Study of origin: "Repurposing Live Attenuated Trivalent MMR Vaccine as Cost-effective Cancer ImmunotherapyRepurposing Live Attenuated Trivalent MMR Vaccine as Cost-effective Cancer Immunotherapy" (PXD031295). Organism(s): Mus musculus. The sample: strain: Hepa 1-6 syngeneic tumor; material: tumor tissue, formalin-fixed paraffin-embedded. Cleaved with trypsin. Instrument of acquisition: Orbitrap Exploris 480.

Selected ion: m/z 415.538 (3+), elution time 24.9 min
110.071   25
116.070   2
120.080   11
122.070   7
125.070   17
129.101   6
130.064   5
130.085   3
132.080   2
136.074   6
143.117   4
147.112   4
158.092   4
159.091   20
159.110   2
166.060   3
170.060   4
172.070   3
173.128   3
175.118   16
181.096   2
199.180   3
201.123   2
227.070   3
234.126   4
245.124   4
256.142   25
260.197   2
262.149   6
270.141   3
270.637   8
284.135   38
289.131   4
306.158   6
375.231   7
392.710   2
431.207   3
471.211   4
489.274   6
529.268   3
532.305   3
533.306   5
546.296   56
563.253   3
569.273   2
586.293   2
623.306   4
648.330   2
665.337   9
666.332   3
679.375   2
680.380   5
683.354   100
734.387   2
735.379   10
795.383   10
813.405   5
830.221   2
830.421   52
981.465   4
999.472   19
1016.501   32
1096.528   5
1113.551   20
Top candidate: MPWFHGNISR, confident, 99%
Modifications: none
Monoisotopic mass: 1243.5920 Da
Intensity explained: 74%
Cleavages seen: 9 of 9
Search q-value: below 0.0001
Protein match: Tyrosine-protein kinase SYK (Syk, P48025)
Residues: 165-174
Species: Mus musculus
Observed mass: 1243.592 Da
Stretches of unproven order: none
Labelled peaks: 683.354: y6; 546.296: y5; 830.421: y7; 284.135: int PW; 1016.501: y8; 256.142: int PW-CO; 110.071: H immonium; 1113.551: y9; 159.091: W immonium; 999.472: y8-NH3; 175.118: y1; 120.080: F immonium; 665.337: y6-H2O; 375.231: y3; 262.149: y2; 489.274: y4; 1096.528: y9-NH3; 158.092: y1-NH3; 245.124: y2-NH3; 471.211: int WFH; 173.128: int IS-CO; 529.268: y5-NH3; 172.070: int GN; 431.207: int PWF; 666.332: y6-NH3; 201.123: int IS